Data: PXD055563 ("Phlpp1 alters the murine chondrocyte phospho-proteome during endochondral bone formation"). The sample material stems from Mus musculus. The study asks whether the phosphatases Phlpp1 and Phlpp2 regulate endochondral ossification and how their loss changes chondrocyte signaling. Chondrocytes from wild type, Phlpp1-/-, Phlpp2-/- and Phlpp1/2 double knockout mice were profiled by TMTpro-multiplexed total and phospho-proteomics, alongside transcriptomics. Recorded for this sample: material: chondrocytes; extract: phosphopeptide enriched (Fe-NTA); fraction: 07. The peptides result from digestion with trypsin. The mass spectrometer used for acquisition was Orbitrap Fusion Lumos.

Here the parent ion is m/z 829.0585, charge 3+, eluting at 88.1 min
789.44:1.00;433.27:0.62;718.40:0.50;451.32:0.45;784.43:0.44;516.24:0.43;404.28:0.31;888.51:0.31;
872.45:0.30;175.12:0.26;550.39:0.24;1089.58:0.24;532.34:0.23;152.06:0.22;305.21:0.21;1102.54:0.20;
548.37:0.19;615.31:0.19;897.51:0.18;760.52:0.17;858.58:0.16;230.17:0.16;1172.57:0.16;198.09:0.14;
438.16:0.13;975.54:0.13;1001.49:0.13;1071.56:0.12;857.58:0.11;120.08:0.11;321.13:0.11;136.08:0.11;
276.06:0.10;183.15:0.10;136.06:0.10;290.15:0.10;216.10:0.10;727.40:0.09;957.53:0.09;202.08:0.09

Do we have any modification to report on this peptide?
Yes, report a TMTpro tag on the N-terminus, phosphorylation on S3 and carbamidomethylation on C8.

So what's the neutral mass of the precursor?
Mass (neutral) 2484.154 Da, computed as (m/z − 1.00728) × 3.

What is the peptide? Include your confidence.
1. (tmtpro)-QPS(ph)GAGLC(cam)DITEGTVVPEDR (99%)

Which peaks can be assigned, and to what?
433.27: b1
784.43: b6-H3PO4
516.24: y4
872.45: y8
175.12: y1
305.21: cleaved tag
1102.54: y10
615.31: y5
897.51: b7-H3PO4
1172.57: b9-H3PO4
1001.49: y9
290.15: y2
727.40: b5-H3PO4